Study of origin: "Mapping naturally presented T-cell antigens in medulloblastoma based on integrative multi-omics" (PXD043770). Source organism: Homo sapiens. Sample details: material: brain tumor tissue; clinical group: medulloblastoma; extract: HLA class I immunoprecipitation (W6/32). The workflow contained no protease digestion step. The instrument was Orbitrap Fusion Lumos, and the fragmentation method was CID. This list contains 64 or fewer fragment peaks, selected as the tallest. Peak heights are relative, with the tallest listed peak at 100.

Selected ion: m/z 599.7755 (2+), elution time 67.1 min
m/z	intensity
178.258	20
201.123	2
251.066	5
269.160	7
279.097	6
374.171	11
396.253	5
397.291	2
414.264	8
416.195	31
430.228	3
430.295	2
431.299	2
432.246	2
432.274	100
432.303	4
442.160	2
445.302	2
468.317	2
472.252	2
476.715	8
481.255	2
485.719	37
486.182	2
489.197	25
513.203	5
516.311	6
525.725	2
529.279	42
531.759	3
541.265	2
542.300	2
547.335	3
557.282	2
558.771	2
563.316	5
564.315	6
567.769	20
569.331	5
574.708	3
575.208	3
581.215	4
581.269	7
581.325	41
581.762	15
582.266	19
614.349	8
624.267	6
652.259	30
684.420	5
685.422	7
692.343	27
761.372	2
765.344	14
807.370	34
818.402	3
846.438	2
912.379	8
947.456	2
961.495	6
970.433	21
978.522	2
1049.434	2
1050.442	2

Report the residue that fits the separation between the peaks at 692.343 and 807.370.
The separation is 115.027, consistent with aspartate (D) at residue mass 115.027.

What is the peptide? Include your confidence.
EVYDYIM[Oxidation]HI (99%)

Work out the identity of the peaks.
- a2, 201.123
- y2, 269.160
- int(YD), 279.097
- b3-H2O, 374.171
- y3, 416.195
- int(YDY), 442.160
- y7-H2O^2+, 476.715
- y7^2+, 485.719
- b4-H2O, 489.197
- y4, 529.279
- b5-H2O, 652.259
- y5, 692.343
- b6-H2O, 765.344
- y6, 807.370
- b7-H2O, 912.379
- y7, 970.433
- b8-H2O, 1049.434
- b8-H2O isotope, 1050.442